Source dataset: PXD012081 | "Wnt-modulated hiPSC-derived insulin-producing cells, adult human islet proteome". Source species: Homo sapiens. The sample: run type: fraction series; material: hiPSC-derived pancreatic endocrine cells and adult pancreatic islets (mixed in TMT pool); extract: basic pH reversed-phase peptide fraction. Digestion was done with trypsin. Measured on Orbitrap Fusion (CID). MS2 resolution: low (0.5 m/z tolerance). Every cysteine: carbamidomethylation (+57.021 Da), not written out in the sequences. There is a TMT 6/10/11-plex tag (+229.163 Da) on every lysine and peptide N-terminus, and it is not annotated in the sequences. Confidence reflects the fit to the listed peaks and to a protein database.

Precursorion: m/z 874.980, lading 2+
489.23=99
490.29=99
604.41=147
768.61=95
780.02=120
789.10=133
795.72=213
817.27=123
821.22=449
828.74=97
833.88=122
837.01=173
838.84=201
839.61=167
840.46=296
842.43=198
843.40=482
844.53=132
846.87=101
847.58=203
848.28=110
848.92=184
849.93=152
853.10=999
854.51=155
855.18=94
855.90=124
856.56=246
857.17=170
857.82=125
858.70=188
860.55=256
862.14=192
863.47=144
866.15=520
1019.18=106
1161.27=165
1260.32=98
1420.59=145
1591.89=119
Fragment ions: y4 (604.41), y6 +NV (817.27), y11 (1420.59), b2 +VC (489.23), precursor-H2O(2+) (866.15)
Leading candidate: VCVGTWNVNGGK (confidence 0.90)
Modified residues: only the fixed ones
Formula: C71[13C]8H127N19[15N]2O21S
Monoisotopic mass: 1747.9445 Da
Bond coverage: 4 of 11
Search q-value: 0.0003
Source protein: Synaptojanin-1 (SYNJ1, O43426)
Residues: 535-546
Residues whose order the peaks leave open: V3-W6, N7-V8, N9-K12